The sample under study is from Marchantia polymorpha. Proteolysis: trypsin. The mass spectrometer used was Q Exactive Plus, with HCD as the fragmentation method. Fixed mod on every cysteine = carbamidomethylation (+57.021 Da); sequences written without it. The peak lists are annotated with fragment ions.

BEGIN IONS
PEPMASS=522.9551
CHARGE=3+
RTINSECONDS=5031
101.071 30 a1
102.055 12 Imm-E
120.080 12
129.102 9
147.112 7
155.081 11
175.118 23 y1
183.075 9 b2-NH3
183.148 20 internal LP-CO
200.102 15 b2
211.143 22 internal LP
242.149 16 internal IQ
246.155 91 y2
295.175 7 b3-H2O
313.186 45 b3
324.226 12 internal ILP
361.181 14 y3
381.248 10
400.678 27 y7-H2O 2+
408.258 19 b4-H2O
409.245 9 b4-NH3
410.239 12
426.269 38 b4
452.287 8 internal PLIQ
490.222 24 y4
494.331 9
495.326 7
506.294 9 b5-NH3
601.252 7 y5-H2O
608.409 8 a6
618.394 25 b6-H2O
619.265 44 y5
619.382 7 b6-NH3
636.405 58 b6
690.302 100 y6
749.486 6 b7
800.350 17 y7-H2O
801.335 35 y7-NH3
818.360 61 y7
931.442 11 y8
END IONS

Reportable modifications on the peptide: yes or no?
No modification to report.

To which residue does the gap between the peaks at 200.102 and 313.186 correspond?
gap=113.084; residue=leucine or isoleucine (L/I); residue mass=113.084

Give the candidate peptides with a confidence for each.
QAILPLIQAEEDAR - 0.99

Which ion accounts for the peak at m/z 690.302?
m/z 690.302 is due to y6, that is, the last 6 residues (AEEDAR), charge 1+.

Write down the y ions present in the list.
y1, y2, y3, y4, y5, y6, y7 and y8.

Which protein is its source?
NADH dehydrogenase [ubiquinone] 1 alpha subcomplex subunit 13 (AXG93_773s1000, A0A176WBV0), residues 174 to 187 (other genes whose proteins hold it: 1).